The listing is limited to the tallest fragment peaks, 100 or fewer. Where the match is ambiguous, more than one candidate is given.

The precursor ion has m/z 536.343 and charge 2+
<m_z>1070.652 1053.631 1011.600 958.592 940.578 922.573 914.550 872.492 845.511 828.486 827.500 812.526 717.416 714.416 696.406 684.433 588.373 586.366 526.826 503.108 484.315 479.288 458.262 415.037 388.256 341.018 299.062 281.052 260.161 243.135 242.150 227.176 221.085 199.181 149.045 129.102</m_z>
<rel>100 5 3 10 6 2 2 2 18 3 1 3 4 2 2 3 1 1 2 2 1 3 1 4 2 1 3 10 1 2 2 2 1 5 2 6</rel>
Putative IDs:
  ILKETVKQI (confidence 99%)
Intensity explained: 31%; Protein's organism: Homo sapiens; Measured neutral mass: 1070.671 Da; Stretches of unproven order: T5-V6
Assigned peaks: 260.161 (y2); 388.256 (y3); 588.373 (y5); 717.416 (y6); 845.511 (y7); 958.592 (y8); 227.176 (b2); 484.315 (b4); 684.433 (b6); 812.526 (b7); 940.578 (b8); 242.150 (y2-H2O); 243.135 (y2-NH3); 827.500 (y7-H2O); 828.486 (y7-NH3); 922.573 (b8-H2O); 199.181 (a2); 458.262 (int(KETV))

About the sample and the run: The specimen is from Homo sapiens. Sample conditions: material: primary tumor tissue (colon); clinical group: colorectal adenocarcinoma; extract: HLA class I peptides (W6/32 immunoprecipitation). Note that the peptides were measured with no protease digestion. Acquisition was done on Orbitrap Ascend.